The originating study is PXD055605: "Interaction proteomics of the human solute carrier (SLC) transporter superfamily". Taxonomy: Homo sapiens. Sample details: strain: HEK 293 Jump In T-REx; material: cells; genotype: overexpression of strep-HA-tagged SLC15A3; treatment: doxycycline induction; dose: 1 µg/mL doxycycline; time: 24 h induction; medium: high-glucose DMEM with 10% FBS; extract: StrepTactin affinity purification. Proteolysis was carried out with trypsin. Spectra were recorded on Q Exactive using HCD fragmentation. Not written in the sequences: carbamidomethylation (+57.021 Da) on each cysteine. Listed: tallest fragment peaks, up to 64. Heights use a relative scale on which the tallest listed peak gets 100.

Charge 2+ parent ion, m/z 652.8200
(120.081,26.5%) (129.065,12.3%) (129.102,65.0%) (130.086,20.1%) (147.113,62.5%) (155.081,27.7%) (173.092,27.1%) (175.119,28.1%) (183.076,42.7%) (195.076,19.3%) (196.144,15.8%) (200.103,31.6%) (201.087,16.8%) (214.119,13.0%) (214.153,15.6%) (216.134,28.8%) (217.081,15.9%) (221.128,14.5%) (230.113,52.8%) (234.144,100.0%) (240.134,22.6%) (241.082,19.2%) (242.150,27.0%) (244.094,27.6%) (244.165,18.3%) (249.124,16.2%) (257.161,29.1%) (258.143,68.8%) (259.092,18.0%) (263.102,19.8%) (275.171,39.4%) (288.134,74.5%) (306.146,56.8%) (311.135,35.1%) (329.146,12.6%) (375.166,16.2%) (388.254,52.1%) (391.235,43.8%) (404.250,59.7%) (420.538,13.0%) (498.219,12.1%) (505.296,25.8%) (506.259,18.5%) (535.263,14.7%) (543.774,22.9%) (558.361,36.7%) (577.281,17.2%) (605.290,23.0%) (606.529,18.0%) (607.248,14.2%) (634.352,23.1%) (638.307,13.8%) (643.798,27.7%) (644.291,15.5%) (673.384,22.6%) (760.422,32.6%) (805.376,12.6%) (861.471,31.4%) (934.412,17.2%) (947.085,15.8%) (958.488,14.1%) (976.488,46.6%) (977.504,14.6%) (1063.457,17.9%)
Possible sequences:
1) EAQDTSDGIIQK (near certain)
Molecular formula: C53H89N15O23
Calculated mass: 1303.6256 Da
Intensity explained: 37%
Protein: Cyclic AMP-dependent transcription factor ATF-6 alpha (ATF6, P18850)
Location: 425-436
Neutral mass: 1303.625 Da
Residues the ladder does not order: E1-A2, G8-I9
Annotation: 258.14 y2-NH3+ | 129.10 y1-H2O+ | 147.11 y1+ | 388.25 y3+ | 976.49 y9+ | 183.08 b2-H2O+ | 275.17 y2+ | 558.36 y5+ | 311.14 b3-H2O+ | 760.42 y7+ | 861.47 y8+ | 257.16 y2-H2O+ | 173.09 a2+ | 543.77 y10-H2O++ | 673.38 y6+ | 130.09 y1-NH3+ | 201.09 b2+ | 958.49 y9-H2O+ | 329.15 b3+